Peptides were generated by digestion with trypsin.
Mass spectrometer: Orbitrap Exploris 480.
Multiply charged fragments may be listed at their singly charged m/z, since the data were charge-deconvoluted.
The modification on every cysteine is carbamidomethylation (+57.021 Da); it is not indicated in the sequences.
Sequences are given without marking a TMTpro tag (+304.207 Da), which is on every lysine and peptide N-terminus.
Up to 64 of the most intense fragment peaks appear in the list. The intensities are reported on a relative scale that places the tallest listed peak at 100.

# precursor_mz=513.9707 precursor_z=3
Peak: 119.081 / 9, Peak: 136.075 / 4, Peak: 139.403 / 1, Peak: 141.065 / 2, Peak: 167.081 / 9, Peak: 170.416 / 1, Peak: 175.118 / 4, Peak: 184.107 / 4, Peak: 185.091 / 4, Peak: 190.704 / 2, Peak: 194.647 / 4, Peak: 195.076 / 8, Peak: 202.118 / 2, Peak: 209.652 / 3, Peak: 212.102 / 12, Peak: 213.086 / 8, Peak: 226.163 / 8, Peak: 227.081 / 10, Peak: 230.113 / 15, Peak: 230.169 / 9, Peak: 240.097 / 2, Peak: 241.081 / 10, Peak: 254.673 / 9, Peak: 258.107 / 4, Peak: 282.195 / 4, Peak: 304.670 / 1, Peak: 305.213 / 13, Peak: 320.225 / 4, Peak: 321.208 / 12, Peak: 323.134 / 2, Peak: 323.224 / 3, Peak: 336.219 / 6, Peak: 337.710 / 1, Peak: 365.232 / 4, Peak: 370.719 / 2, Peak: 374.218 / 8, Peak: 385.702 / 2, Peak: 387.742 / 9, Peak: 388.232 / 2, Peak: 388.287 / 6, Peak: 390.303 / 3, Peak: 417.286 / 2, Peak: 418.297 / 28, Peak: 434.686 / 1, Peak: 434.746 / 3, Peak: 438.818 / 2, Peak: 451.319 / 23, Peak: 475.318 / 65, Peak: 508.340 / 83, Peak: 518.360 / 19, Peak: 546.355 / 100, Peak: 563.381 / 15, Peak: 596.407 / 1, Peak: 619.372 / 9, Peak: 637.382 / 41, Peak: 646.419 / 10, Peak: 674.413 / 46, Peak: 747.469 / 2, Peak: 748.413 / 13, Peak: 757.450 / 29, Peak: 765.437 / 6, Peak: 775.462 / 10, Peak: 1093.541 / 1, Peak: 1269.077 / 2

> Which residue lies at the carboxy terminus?
Lysine, i.e. K.

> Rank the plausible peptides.
- LGAQTQEGK 0.99

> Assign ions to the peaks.
546.355,b3
508.340,y2
475.318,b2
674.413,b4
637.382,y3
757.450,b5-H2O
418.297,b1
451.319,y1
518.360,a3
230.113,internal QT
305.213,tag ion
748.413,y4-NH3
212.102,internal QT-H2O
646.419,a4
775.462,b5
619.372,y3-H2O
254.673,y2++
226.163,y1++
374.218,y4-H2O++
765.437,y4
258.107,internal QE
390.303,a1
747.469,a5
202.118,internal QT-CO
240.097,internal QE-H2O